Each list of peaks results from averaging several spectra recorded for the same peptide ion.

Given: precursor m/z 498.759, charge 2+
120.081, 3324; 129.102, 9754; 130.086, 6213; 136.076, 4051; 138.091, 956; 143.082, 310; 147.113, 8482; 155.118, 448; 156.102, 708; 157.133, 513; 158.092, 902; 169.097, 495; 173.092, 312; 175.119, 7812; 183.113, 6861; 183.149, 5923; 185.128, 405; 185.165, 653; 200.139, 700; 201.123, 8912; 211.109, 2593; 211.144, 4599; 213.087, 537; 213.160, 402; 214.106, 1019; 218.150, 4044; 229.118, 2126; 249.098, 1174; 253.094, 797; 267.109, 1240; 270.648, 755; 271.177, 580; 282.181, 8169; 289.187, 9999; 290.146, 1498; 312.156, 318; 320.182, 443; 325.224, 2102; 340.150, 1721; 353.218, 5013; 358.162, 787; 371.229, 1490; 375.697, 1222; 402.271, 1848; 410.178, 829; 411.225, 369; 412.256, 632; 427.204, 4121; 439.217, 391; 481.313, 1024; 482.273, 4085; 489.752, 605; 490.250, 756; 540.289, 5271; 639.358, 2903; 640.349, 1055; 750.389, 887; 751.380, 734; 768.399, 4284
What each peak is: {"y1-17": 158.092, "y1": 175.119, "a2": 201.123, "b2-18": 211.109, "b2": 229.118, "y4^2": 270.648, "y2": 290.146, "y5^2": 320.182, "b3-18": 340.150, "b3": 358.162, "y6-18^2": 375.697, "y3-17": 410.178, "y3": 427.204, "b4-18": 439.217, "parent-18^2": 489.752, "parent-17^2": 490.250, "y4": 540.289, "y5": 639.358, "y6-18": 750.389, "y6-17": 751.380, "y6": 768.399}
What it could be:
  EVEVLHDR, very strong
Formula: C42H69N13O15
Bonds covered: 6 of 7
Species: Escherichia coli
Residues the ladder does not order: E1-V2

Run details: The sample was taken from Escherichia coli. How were the ions fragmented? By HCD.